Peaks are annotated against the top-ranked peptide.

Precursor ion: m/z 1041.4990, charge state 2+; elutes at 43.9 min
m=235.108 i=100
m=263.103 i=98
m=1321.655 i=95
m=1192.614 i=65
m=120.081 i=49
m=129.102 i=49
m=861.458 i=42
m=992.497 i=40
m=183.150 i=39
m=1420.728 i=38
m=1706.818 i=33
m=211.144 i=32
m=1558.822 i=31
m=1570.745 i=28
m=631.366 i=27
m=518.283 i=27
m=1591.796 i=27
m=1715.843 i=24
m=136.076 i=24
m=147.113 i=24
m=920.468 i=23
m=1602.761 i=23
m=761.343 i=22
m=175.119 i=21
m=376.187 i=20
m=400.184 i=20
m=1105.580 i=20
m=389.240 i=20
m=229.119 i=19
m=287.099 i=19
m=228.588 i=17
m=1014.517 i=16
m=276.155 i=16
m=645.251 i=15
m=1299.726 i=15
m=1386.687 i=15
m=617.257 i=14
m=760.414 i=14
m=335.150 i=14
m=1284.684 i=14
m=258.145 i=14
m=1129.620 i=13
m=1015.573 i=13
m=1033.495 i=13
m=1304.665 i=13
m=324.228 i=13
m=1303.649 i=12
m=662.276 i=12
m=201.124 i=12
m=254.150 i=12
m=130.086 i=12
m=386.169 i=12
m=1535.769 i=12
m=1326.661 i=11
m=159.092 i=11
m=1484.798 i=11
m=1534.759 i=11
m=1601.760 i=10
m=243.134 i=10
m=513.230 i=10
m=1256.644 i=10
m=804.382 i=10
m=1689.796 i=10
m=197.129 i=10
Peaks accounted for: y1+ +K 147.113, y2+ +E 276.155, y3+ +I 389.240, y4+ +E 518.283, y5+ +L 631.366, y6+ +E 760.414, y7+ +T 861.458, y8+ +M 992.497, y9+ +L 1105.580, y10+ +S 1192.614, y11+ +E 1321.655, y12+ +V 1420.728, y13+ +N 1534.759, y14+ +G 1591.796, y15+ +D 1706.818, b2+ +DF 263.103, b3+ +I 376.187, b6+ +DGN 662.276, b7+ +V 761.343, y1-H2O+ 129.102, y1-NH3+ 130.086, y2-H2O+ 258.145, y11-H2O+ 1303.649, y15-NH3+ 1689.796, b6-NH3+ 645.251, a2+ 235.108, int(SL) 201.124, int(ID) 229.119, int(EL) 243.134, int(DGN) 287.099, int(DGNV) 386.169, int(IDGN) 400.184, imm F 120.081, y13+ iso1 1535.769
Ranked matches:
1. DFIDGNVESLMTELEIEK (prob. 0.99)
PTMs: none
Molecular formula: C90H144N20O34S
Calculated mass: 2080.9875 Da
Explained intensity: 67%
Bonds covered: 16 of 17
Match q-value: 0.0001
Order not fixed by the main ion series: D1-F2

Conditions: The biological material was derived from Homo sapiens. Conditions of this sample: material: stress granule immunoprecipitate; genotype: FUS wild type; treatment: anti-GFP pull-down (GFP-G3BP1); stress: sodium arsenite 0.5 mM. The sample was digested using trypsin. Fragmentation was carried out by HCD, with Orbitrap Exploris 480 as the instrument.